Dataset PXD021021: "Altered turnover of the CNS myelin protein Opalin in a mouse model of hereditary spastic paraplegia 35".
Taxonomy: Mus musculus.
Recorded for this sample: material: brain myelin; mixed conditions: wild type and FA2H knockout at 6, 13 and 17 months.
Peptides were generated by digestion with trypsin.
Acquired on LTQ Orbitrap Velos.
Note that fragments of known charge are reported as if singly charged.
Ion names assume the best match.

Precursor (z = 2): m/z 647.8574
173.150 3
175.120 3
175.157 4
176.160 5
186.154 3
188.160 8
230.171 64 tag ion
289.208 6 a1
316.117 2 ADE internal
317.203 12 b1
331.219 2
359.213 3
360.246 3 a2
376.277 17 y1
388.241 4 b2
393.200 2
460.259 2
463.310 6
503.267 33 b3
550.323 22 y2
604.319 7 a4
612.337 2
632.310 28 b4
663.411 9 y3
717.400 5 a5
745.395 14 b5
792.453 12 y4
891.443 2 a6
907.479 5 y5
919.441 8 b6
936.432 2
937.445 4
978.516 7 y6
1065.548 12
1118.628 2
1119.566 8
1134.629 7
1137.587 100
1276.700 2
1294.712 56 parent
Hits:
* (+229.16)-SADEIC(+71.04)K(+229.16) (0.99)
Modified residues: a TMT 6/10/11-plex tag on the N-terminus, propionamide on C6 and a TMT 6/10/11-plex tag on K7
Molecular formula: C49[13C]8H97N11[15N]2O18S
Theoretical neutral mass: 1293.7004 Da
Precursor error: -0.1 ppm
Share of listed intensity explained: 64%
Bonds covered: 6 of 6
Protein: Formin-like protein 2 (Fmnl2, A2APV2)
Protein positions: 711-717
Order taken from the database: none